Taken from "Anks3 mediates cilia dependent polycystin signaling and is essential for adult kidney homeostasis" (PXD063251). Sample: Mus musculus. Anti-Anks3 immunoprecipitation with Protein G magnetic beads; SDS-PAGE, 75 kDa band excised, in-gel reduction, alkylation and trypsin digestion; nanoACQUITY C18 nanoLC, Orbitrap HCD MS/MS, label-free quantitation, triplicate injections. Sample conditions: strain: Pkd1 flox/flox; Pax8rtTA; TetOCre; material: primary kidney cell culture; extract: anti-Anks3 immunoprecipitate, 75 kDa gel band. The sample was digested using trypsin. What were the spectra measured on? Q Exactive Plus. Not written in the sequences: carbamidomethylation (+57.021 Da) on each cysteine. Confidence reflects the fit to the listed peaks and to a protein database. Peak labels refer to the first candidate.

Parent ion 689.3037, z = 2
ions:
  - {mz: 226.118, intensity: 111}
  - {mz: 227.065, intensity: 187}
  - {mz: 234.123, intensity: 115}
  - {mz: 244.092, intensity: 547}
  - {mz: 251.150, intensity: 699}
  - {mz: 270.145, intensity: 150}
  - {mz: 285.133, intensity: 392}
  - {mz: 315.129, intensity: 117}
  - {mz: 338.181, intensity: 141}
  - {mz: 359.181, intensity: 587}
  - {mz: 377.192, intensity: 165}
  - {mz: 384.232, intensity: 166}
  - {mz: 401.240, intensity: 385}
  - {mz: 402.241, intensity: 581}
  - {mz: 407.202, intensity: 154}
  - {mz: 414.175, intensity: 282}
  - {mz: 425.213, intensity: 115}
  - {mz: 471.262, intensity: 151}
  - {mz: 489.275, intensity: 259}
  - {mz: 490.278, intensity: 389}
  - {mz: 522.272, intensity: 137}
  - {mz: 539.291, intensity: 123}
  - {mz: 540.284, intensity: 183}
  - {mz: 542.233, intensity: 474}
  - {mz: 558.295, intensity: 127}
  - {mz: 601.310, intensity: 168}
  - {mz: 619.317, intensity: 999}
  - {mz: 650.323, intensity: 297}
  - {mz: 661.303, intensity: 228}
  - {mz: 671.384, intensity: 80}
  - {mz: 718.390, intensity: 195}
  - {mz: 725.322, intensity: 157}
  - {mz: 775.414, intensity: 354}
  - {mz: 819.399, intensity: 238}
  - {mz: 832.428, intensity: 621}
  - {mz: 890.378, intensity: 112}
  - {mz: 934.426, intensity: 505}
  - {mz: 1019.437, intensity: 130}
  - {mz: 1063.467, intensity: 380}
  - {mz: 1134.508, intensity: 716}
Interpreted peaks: 819.399 is y6, 934.426 is y7 +D, 1063.467 is y8 +E, 1134.508 is y9 +A, 244.092 is b2 +DQ, 315.129 is b3 +A, 227.065 is b2-NH3
Proposed peptide: DQAEDCEELLR
Match confidence: fairly high
Chemical formula: C54H88N16O24S
Matched intensity: 23%
Backbone bonds with an ion: 4 of 10
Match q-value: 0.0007
Protein match: Leucine-rich repeat and calponin homology domain-containing protein 1 (Lrch1, P62046)
Residues: 403-413
Neutral mass: 1376.593 Da
Stretches of unproven order: D1-Q2, C6-R11